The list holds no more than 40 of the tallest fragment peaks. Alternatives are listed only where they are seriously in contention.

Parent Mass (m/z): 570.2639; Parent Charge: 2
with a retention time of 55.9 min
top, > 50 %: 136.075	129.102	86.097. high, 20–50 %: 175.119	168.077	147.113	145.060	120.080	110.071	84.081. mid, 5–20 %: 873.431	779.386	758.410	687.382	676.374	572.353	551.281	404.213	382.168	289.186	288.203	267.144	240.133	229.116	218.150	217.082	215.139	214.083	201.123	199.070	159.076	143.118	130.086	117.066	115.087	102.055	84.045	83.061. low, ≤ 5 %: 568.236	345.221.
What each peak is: E-H2O immonium at 84.045, K-NH3 immonium at 84.081, L/I immonium at 86.097, E immonium at 102.055, a_2 at 117.066, F immonium at 120.080, y_1-H2O at 129.102, y_1-NH3 at 130.086, b_2 at 145.060, y_1 at 147.113, internal SE-H2O at 199.070, y_2-NH3 at 201.123, b_3-H2O at 214.083, internal SE at 217.082, y_2 at 218.150, internal DI at 229.116, y_3 at 289.186, y_4 at 404.213, y_5 at 551.281, y_7 at 779.386
Matches:
#1 SGSEDIFDAAK: firm, 99%
Mods: none | Theoretical neutral mass: 1138.5142 Da | Mass error: -0.9 ppm | Explained intensity: 62% | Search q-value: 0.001 | Observed mass: 1138.513 Da | Order not fixed by the main ion series: S1-G2, S3-E4, D5-I6

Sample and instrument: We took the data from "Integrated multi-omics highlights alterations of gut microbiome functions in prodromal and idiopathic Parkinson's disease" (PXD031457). Sample conditions: organism: human gut metagenome; material: feces. The protein sample was treated with trypsin for digestion. The measurements were made on Q Exactive HF.